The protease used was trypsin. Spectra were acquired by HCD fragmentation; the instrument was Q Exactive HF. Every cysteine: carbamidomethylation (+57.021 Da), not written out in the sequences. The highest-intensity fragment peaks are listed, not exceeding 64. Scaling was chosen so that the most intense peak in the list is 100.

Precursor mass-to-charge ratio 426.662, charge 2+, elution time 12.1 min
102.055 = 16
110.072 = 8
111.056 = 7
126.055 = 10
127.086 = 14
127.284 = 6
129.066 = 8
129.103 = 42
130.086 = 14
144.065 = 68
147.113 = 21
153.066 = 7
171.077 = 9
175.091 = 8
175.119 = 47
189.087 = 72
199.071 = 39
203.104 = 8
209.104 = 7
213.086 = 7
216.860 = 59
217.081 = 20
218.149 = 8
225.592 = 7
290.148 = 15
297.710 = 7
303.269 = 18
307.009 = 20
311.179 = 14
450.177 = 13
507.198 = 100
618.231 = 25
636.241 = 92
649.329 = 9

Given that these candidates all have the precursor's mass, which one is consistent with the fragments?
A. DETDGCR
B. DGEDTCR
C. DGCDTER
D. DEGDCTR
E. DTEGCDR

DTEGCDR, labeled E. Matched b and y ions per candidate: 2 for A, 1 for B, 1 for C, 1 for D and 6 for E.

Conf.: 0.99
Fragment ions:
* 102.055 = Imm-E
* 175.119 = y1
* 189.087 = a2
* 199.071 = b2-18
* 217.081 = b2
* 290.148 = y2
* 450.177 = y3
* 507.198 = y4
* 618.231 = y5-18
* 636.241 = y5